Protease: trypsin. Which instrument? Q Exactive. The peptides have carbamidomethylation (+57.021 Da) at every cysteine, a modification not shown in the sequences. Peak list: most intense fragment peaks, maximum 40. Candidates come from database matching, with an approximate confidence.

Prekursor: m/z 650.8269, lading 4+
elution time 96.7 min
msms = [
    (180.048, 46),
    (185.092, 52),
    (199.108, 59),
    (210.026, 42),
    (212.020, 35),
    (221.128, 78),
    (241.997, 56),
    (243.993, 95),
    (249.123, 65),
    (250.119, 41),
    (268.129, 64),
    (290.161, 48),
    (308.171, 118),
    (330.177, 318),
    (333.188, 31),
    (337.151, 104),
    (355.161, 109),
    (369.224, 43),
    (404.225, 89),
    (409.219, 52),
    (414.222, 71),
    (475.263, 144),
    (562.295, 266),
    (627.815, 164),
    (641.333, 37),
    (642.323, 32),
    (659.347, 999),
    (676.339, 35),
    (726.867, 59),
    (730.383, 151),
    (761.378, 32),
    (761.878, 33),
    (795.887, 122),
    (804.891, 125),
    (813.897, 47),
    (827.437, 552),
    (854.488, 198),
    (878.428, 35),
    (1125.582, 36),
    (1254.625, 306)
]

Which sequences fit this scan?
1. GLHTFIRDNAEPTSSFPAPSAATGR (99%)

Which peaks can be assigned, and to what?
333.19: y3 | 404.23: y4 | 475.26: y5 | 562.30: y6 | 659.35: y7 | 330.18: y7²⁺ | 730.38: y8 | 827.44: y9 | 414.22: y9²⁺ | 308.17: b3 | 409.22: b4 | 1125.58: b10 | 1254.63: b11 | 627.82: b11²⁺ | 676.34: b12²⁺ | 726.87: b13²⁺ | 813.90: b15²⁺ | 641.33: y7-H2O | 642.32: y7-NH3 | 290.16: b3-H2O | 761.38: b14-H2O²⁺ | 804.89: b15-H2O²⁺ | 878.43: b16-H2O²⁺ | 185.09: int(PS) | 199.11: int(PT) | 221.13: int(TF-CO) | 249.12: int(TF) | 761.88: b14-H2O²⁺ isotope

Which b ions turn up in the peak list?
b3, b4, b10, b11, b12, b13 and b15.

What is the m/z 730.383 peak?
m/z 730.383 is labelled y8, which refers to the last 8 residues (APSAATGR), charge 1+.